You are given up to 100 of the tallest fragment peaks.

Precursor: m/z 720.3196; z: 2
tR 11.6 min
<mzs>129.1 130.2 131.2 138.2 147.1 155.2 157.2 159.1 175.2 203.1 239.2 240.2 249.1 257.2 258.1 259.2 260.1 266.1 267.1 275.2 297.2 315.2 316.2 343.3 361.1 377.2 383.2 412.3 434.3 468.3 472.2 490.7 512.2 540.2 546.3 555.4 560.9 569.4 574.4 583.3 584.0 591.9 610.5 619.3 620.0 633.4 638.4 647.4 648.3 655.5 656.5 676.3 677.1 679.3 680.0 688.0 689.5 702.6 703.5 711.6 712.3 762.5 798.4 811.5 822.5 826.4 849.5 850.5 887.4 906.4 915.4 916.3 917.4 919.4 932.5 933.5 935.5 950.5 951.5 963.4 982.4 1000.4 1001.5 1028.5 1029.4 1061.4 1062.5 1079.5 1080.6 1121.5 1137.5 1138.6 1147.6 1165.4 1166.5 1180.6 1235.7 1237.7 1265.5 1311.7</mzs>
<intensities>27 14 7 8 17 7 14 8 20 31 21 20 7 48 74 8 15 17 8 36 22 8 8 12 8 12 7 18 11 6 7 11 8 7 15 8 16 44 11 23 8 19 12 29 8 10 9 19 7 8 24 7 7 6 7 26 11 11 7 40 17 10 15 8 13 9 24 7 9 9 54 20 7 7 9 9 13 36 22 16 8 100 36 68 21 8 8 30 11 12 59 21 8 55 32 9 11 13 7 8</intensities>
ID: unidentified
Neutral mass: 1438.625 Da

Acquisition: The sample material stems from Homo sapiens. Conditions of this sample: run type: fraction series; strain: HCCLM3; material: cultured cells; health: hepatocellular carcinoma; medium: DMEM with 10% fetal bovine serum; extract: whole-cell lysate tryptic peptides, high-pH reversed-phase fractionated; fraction: 1. The enzyme used for digestion was trypsin. Setup: Q Exactive HF, HCD. Fragment tolerance: 0.5 m/z.